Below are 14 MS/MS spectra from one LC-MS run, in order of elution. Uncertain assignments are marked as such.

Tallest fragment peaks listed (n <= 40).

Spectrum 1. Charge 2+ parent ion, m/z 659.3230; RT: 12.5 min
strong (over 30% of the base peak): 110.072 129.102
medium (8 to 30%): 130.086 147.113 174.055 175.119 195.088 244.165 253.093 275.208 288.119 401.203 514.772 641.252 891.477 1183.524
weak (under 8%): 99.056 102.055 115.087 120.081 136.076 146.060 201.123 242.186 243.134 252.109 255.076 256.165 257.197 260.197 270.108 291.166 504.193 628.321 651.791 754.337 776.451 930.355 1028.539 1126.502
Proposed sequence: AW[+31.9898]HDTSEAIKK [high, 90%]
Annotation: {"Imm-E": 102.055, "Imm-H": 110.072, "y1-H2O": 129.102, "y1-NH3": 130.086, "y1": 147.113, "y2-H2O": 257.197, "int(SEA-H2O)": 270.108, "y2": 275.208, "int(SEA)": 288.119, "int(SEAI)": 401.203, "y9++": 514.772, "y7": 776.451, "y8": 891.477, "b8": 930.355, "y9": 1028.539}

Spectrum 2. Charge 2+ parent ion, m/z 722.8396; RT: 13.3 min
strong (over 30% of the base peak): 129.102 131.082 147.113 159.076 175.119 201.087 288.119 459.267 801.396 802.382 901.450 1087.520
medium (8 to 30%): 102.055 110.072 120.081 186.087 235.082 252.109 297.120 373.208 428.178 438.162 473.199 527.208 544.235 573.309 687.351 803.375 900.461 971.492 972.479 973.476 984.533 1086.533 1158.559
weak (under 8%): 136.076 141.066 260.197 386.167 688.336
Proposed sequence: SAEANAVN[+0.9840]NNGLNR [low, 50%] or SAEANAVNNN[+0.9840]GLNR [very low, 35%] or SAEANAVNN[+0.9840]NGLNR [very low, 10%]
Annotation for the leading candidate: {"Imm-E": 102.055, "a2": 131.082, "b2-H2O": 141.066, "b2": 159.076, "y1": 175.119, "int(AN)": 186.087, "int(AE)": 201.087, "b3": 288.119, "int(AEAN)": 386.167, "y4": 459.267, "b5": 473.199, "b6-NH3": 527.208, "b6": 544.235, "y5": 573.309, "y6": 687.351, "y7": 802.382, "y8": 901.450, "y9": 972.479, "y10": 1086.533}

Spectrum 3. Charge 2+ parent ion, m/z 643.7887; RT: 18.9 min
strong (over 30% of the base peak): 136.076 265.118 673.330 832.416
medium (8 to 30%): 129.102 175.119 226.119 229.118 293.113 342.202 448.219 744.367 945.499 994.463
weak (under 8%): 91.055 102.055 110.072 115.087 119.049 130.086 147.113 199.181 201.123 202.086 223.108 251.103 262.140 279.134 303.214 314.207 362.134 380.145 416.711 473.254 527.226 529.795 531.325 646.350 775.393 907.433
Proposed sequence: YESYAPQWDK [very high, 99%]
Annotation: {"Imm-E": 102.055, "y1-H2O": 129.102, "y1-NH3": 130.086, "Imm-Y": 136.076, "y1": 147.113, "int(SY-CO)": 223.108, "int(PQ)": 226.119, "int(SY)": 251.103, "y2": 262.140, "a2": 265.118, "b2": 293.113, "b3-H2O": 362.134, "b3": 380.145, "y3": 448.219, "int(PQWD)": 527.226, "y5": 673.330, "y6": 744.367, "y7": 907.433, "y8": 994.463}

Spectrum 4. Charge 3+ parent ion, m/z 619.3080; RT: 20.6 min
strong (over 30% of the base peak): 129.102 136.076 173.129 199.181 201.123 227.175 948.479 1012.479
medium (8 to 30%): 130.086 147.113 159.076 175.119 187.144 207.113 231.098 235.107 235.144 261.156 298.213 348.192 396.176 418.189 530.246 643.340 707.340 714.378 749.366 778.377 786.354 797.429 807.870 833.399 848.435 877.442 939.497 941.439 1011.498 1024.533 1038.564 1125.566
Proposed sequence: KITYVMIGDPSHTLSR + a potassium ion in place of a proton (+37.956 Da) (site open) [very low, 35%] or another sequence or form [moderate, 65%]
Annotation: {"Imm-Y": 136.076, "y1": 175.119, "b9++": 530.246, "y7": 797.429, "y14++": 807.870}

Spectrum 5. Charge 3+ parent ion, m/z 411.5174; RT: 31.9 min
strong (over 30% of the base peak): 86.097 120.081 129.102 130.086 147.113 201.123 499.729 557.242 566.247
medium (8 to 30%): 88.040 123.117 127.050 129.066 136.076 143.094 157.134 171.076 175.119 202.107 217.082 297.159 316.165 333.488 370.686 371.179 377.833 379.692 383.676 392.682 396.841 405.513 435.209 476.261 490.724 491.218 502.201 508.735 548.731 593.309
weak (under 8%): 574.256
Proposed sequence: TDEEAFELLK with a calcium ion in place of two protons (+37.947 Da); the site is not settled [low, 40%] or another sequence or form [low, 60%]
Annotation: {"Imm-L/I": 86.097, "Imm-D": 88.040, "Imm-F": 120.081, "y1-H2O": 129.102, "y1-NH3": 130.086, "y1": 147.113, "b2": 217.082, "y6-H2O++": 370.686, "y6-NH3++": 371.179, "y9+++": 377.833, "y6++": 379.692, "prec-H2O+++": 405.513, "y7-H2O++": 435.209, "y8-H2O++": 499.729, "y8++": 508.735, "y9-H2O++": 557.242, "y9++": 566.247}

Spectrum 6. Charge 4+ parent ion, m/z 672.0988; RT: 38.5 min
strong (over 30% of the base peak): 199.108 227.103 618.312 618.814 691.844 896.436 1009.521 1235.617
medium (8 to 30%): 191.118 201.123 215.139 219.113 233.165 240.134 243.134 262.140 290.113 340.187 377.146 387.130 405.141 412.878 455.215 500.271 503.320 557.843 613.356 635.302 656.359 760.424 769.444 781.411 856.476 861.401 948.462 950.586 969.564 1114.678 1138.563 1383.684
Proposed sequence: GN[+0.9840]YSLGVKEQLIFPEIDYDKIDK [high, 85%] or another sequence or form [very low, 15%]
Annotation: {"y2": 262.140, "int(PEI)": 340.187, "b4-H2O": 405.141, "int(PEID)": 455.215, "y4": 503.320, "y10++": 618.312, "y10++ isotope": 618.814, "y11++": 691.844, "y6": 781.411, "y7": 896.436, "y8": 1009.521, "y9": 1138.563, "y10": 1235.617}

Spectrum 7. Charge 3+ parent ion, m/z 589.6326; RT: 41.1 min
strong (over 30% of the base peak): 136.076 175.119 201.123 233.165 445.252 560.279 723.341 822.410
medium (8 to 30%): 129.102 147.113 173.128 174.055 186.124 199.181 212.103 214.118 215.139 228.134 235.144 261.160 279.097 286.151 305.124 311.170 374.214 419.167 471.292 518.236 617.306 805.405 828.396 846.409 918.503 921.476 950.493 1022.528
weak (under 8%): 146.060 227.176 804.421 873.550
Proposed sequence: NW[+3.9949]NVVQTVVYDAAQR [high, 90%]
Annotation: {"Imm-Y": 136.076, "int(TV-CO)": 173.128, "y1": 175.119, "int(NV-CO)": 186.124, "int(TV)": 201.123, "int(NV)": 214.118, "int(VQ)": 228.134, "int(YD)": 279.097, "y2-NH3": 286.151, "b2": 305.124, "y3": 374.214, "b3": 419.167, "y4": 445.252, "b4": 518.236, "y5": 560.279, "b5": 617.306, "y6": 723.341, "y7": 822.410, "b7-H2O": 828.396, "b7": 846.409, "y8": 921.476, "y9": 1022.528}

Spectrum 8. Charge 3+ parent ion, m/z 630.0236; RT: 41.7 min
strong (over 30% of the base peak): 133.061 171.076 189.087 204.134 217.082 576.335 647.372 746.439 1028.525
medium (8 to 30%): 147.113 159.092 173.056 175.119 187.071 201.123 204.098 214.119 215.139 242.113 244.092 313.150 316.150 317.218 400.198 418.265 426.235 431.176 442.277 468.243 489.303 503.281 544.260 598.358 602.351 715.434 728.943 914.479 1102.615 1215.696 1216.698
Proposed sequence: TDVDIKIENIVASATLGK with an M+1 precursor [very high, 99%]
Annotation: {"y1": 147.113, "a2": 189.087, "y4-NH3++": 201.123, "y2": 204.134, "int(TL)": 215.139, "b2": 217.082, "int(EN)": 244.092, "b3": 316.150, "y3": 317.218, "y4": 418.265, "b4": 431.176, "y5": 489.303, "b5": 544.260, "y6": 576.335, "y7": 647.372, "y14++": 728.943, "y8": 746.439, "b8": 914.479, "b9": 1028.525, "y11": 1102.615, "y12": 1215.696, "y12 isotope": 1216.698}

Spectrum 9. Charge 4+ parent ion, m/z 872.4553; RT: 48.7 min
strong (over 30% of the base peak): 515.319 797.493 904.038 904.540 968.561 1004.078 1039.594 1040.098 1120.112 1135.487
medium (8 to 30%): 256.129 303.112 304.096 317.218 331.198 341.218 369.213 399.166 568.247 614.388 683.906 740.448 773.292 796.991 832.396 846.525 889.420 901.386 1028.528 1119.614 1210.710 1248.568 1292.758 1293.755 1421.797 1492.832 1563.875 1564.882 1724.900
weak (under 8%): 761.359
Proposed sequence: YAKPWDAGMDIC[+57.0215]AAEDVIIRPGETVIVPTGLK with an M+1 precursor [very high, 99%]
Annotation: {"int(PTG)": 256.129, "int(C[+57.0215]AA)": 303.112, "int(GMD)": 304.096, "y3": 317.218, "int(PTGL)": 369.213, "int(PWD)": 399.166, "y5": 515.319, "b10++": 568.247, "y6": 614.388, "y13++": 683.906, "y14++": 740.448, "b6": 761.359, "y15++": 796.991, "y15++ isotope": 797.493, "b7": 832.396, "y16++": 846.525, "b8": 889.420, "y17++": 904.038, "y17++ isotope": 904.540, "y18++": 968.561, "y19++": 1004.078, "y20++": 1039.594, "y20++ isotope": 1040.098, "y21++": 1119.614, "y21++ isotope": 1120.112, "b10": 1135.487, "y12": 1210.710, "b11": 1248.568}

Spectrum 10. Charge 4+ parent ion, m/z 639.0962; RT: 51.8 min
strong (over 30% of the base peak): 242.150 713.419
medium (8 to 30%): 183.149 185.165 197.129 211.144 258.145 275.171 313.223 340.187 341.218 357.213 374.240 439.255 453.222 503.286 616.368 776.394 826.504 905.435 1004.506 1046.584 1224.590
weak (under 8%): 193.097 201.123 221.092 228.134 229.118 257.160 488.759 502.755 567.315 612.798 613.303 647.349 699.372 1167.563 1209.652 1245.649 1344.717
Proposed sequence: GALVPVLHEAQ[+0.9840]EVYGYLPLEVQK [high, 85%] or another sequence or form [very low, 15%]
Annotation: {"int(LP-CO)": 183.149, "int(YG-CO)": 193.097, "int(VP)": 197.129, "int(EV-CO)": 201.123, "int(LP)": 211.144, "int(YG)": 221.092, "int(VQ)": 228.134, "int(EV)": 229.118, "b3": 242.150, "y2-H2O": 257.160, "y2-NH3": 258.145, "y2": 275.171, "a4": 313.223, "int(PLE)": 340.187, "b4": 341.218, "y6++": 357.213, "y3": 374.240, "int(PLEV)": 439.255, "y4": 503.286, "int(PLEVQ)": 567.315, "y5": 616.368, "int(PVLHEA)": 647.349, "y6": 713.419, "y7": 826.504, "y9": 1046.584, "y10": 1209.652, "b12": 1245.649, "b13": 1344.717}

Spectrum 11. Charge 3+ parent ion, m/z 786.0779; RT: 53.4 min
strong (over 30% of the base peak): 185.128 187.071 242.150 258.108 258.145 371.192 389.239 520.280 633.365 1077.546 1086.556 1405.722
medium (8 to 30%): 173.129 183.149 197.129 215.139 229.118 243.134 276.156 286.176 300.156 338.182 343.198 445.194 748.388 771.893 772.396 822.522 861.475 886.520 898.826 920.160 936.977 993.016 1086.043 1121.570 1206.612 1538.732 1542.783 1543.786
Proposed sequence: LAGELESLHSLQSEIDIMLEK with an M+1 precursor [very high, 99%]
Annotation: {"b2": 185.128, "int(GE)": 187.071, "int(EL-CO)": 215.139, "int(ID)": 229.118, "b3": 242.150, "int(EL)": 243.134, "int(AGE)": 258.108, "y2-H2O": 258.145, "y2": 276.156, "int(GEL)": 300.156, "int(SLH)": 338.182, "a4": 343.198, "b4": 371.192, "y3": 389.239, "int(SEID)": 445.194, "y4": 520.280, "y5": 633.365, "y6": 748.388, "y13++": 771.893, "y13++ isotope": 772.396, "y7": 861.475, "y17++": 993.016, "y9": 1077.546, "y19++": 1086.043, "y20++": 1121.570, "y12": 1405.722, "y13": 1542.783, "y13 isotope": 1543.786}

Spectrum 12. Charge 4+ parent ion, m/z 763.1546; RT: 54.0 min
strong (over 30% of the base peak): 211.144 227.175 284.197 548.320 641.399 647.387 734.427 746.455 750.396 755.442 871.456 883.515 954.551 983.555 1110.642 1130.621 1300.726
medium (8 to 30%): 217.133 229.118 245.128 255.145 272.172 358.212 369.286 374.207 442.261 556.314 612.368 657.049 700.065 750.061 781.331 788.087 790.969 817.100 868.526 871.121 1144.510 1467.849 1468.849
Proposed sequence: DIPIYSIC[+47.9847]EHHLLPFIGVAHVVYIPR [moderate, 75%] or another sequence or form [very low, 25%]
Annotation: {"int(IP)": 211.144, "int(PF-CO)": 217.133, "int(LL)": 227.175, "b2": 229.118, "int(PF)": 245.128, "y2-NH3": 255.145, "y2": 272.172, "int(LPF)": 358.212, "int(PIY)": 374.207, "y7++": 442.261, "y4": 548.320, "y11++": 612.368, "y5": 647.387, "y13++": 734.427, "y6": 746.455, "y19+++": 750.061, "y19+++ isotope": 750.396, "y14++": 790.969, "y22+++": 871.121, "y22+++ isotope": 871.456, "y7": 883.515, "y8": 954.551, "y10": 1110.642, "y13": 1467.849, "y13 isotope": 1468.849}

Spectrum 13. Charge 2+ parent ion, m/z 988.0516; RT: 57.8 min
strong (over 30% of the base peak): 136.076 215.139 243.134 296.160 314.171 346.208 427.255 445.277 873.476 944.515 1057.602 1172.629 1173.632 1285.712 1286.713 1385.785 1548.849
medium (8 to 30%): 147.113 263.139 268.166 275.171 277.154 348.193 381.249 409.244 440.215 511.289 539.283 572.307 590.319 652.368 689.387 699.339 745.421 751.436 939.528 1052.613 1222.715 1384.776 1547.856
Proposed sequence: ELALYVLDLAQNSVVAGAK with an M+1 precursor [very high, 99%]
Annotation: {"Imm-Y": 136.076, "y1": 147.113, "a2": 215.139, "b2": 243.134, "int(YV)": 263.139, "y3": 275.171, "int(LY)": 277.154, "b3-H2O": 296.160, "b3": 314.171, "y4": 346.208, "int(ALY)": 348.193, "b4-H2O": 409.244, "b4": 427.255, "y5": 445.277, "b5-H2O": 572.307, "b5": 590.319, "b6": 689.387, "y8": 745.421, "y9": 873.476, "y10": 944.515, "y11": 1057.602, "y12": 1172.629, "y12 isotope": 1173.632, "y13": 1285.712, "y13 isotope": 1286.713, "y14": 1384.776, "y14 isotope": 1385.785, "y15": 1547.856, "y15 isotope": 1548.849}

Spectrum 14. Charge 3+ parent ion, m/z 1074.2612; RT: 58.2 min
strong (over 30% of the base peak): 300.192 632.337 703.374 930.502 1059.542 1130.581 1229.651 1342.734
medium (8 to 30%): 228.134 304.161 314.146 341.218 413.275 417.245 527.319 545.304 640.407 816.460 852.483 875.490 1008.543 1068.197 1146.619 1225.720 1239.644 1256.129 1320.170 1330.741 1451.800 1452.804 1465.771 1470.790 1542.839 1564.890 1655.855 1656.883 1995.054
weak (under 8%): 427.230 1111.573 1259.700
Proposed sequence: QVSINVIEIKNPDIDAQLVAENIASQLER with an M+1 precursor [moderate, 70%] or QVSIN[+0.9840]VIEIKNPDIDAQLVAENIASQLER [very low, 10%] or QVSINVIEIKN[+0.9840]PDIDAQLVAENIASQLER [very low, 5%]
Annotation for the leading candidate: {"b2": 228.134, "int(VSI)": 300.192, "y2": 304.161, "int(QLV)": 341.218, "y3": 417.245, "y4": 545.304, "y5": 632.337, "y6": 703.374, "y7": 816.460, "y8": 930.502, "y9": 1059.542, "y10": 1130.581, "y11": 1229.651, "y12": 1342.734, "y13": 1470.790}

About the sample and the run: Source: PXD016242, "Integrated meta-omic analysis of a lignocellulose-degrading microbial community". Recorded for this sample: organism: SEM1b microbial consortium (Ruminiclostridium thermocellum, Coprothermobacter proteolyticus, Methanothermobacter thermautotrophicus and others); material: cells from culture; medium: spruce cellulose medium; time: 13 h. The digest was prepared with trypsin. Precursors were fragmented using HCD; instrument: Q Exactive.